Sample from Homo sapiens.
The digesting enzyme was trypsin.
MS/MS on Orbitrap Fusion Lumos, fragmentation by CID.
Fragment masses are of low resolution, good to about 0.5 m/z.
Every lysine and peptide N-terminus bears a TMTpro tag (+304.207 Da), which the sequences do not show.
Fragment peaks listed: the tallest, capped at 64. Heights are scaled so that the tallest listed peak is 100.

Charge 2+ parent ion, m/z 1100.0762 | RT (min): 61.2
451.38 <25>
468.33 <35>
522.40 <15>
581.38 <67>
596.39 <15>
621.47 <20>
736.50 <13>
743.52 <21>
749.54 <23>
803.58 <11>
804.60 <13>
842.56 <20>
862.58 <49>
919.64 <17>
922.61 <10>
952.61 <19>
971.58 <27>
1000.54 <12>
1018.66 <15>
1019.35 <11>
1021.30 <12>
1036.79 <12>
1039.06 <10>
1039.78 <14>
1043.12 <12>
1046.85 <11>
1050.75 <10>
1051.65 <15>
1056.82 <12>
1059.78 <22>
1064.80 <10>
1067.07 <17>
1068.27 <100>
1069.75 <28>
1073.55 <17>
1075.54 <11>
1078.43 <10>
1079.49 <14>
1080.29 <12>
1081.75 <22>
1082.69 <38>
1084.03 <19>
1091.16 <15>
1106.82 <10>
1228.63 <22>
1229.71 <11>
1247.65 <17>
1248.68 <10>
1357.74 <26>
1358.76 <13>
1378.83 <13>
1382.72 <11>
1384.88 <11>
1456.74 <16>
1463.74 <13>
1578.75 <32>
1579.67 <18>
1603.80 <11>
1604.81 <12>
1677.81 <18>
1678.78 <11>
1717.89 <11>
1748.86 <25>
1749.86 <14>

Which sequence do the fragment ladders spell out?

Precursor record: m/z 1100.0762 | charge 2+ | neutral mass 2198.138 Da.

y ions read from the C-terminal end; the starting point is water plus a proton (19.018):
y1 451.38: +432.36 = K(+304.21)
y2 522.40: +71.02 = A
y3 621.47: +99.07 = V
y4 736.50: +115.03 = D
y6 952.61: +216.11 = tentatively C + L/I, or D + T, or E + S, order unknown
y7 1081.75: +129.14 = E
y8 1228.63: +146.88 = F
y9 1357.74: +129.11 = E
y10 1456.74: +99.00 = V
y11 1603.80: +147.06 = F
Remainder from the last y ion to MH+: 595.35 = tentatively Q + Y, after taking off the terminal +304.21, order unknown

b series | from N-terminus | start H+ (1.007):
b ion 596.39: +595.38 = tentatively Q + Y, after taking off the terminal +304.21, order unknown
b ion 743.52: +147.13 = F
b ion 842.56: +99.04 = V
b ion 971.58: +129.02 = E
b ion 1247.65: +276.07 = tentatively E + F, or E + M(+15.99), or L/I + Y, order unknown
b ion 1463.74: +216.09 = tentatively C + L/I, or D + T, or E + S, order unknown
b ion 1578.75: +115.01 = D
b ion 1677.81: +99.06 = V
b ion 1748.86: +71.05 = A
From: last b ion; to: whole peptide (MH+ - H2O); difference: 432.27 = K(+304.21)

Sequence with mass gaps: [595.38 Da]FVEFE[216.09 Da]DVAK.

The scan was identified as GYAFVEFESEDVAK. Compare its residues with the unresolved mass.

- [+304.2071]-GYA: calculated 595.329, observed 595.38
- SE: calculated 216.075, observed 216.09
The peptide's calculated mass is 2198.139 Da.

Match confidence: confident
Matched peaks:
mz,ion
1578.75,b11
971.58,b6
1357.74,y9
451.38,y1
1748.86,b13
1228.63,y8
1081.75,y7
743.52,b4
842.56,b5
621.47,y3
952.61,y6
1677.81,b12
1579.67,b11+i
919.64,y13²⁺
1247.65,b8
1456.74,y10
1091.16,precursor-H2O²⁺
522.40,y2
596.39,b3
1749.86,b13+i
736.50,y4
1463.74,b10
1358.76,y9+i
1604.81,y11+i
1678.78,b12+i
1603.80,y11
1248.68,b8+i